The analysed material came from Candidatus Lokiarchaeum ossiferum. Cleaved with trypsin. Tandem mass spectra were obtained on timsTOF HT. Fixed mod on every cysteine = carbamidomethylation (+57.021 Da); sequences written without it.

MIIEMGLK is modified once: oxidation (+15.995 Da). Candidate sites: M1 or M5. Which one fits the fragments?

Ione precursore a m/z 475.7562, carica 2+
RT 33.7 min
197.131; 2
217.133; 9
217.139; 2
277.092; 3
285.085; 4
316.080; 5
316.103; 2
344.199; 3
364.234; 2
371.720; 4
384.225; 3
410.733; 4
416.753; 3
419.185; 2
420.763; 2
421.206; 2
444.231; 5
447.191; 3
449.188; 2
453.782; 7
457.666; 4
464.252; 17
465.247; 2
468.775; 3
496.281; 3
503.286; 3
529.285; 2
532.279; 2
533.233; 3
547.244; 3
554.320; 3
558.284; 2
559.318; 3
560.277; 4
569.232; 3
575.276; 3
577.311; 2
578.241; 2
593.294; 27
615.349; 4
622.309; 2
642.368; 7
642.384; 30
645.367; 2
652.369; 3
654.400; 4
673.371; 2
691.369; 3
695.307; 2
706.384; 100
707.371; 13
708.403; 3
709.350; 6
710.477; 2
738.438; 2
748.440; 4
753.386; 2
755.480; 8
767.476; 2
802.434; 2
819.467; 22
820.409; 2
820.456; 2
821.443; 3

The site turns out to be M5: MIIEM[Oxidation]GLK. Localization to M5 is in line with y5 at 593.294, y6 at 706.384 and y7 at 819.467; localization to M1 is not.

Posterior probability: 95%
What each peak is: a2 (217.139) | int IEM[Oxidation]G (447.191) | y4 (464.252) | y5-H2O (575.276) | y5 (593.294) | y6-CH4SO (642.384) | y6 (706.384) | y7-NH3 (802.434) | y7 (819.467)